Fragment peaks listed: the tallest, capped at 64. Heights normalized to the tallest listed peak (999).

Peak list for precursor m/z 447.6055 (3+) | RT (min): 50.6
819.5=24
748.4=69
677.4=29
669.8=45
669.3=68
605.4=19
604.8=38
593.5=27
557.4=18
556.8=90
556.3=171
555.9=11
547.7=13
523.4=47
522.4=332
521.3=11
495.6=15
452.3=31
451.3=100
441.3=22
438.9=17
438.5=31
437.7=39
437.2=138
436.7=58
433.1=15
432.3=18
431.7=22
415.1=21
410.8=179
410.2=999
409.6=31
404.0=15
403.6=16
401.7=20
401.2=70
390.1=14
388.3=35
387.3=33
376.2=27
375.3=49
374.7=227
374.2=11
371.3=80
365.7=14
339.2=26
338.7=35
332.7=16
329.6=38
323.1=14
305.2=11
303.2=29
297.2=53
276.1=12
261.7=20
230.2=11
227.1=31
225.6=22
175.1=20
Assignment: (tmtpro)-SGLDAAAK(tmtpro)
Certainty: 98%
Modified residues: a TMTpro tag on the N-terminus and a TMTpro tag on K8
Explained intensity: 55%
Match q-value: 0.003
Precursor neutral mass: 1339.795 Da
Order taken from the database: S1-D4
Assigned peaks:
mz,ion
451.3,y1
522.4,y2
593.5,y3
677.4,b4
339.2,b4(2+)
748.4,b5
374.7,b5(2+)
819.5,b6
410.2,b6(2+)
437.2,b7-H2O(2+) or b7-NH3(2+)
452.3,y1 iso1
523.4,y2 iso1

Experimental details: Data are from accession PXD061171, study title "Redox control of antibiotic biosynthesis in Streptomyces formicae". Derived from Streptomyces formicae. Conditions of this sample: material: whole-cell biomass; medium: SFM agar; time: 5 days growth. enzyme=trypsin. These are CID spectra acquired on Orbitrap Eclipse. Fragment masses are of low resolution, good to about 0.5 m/z.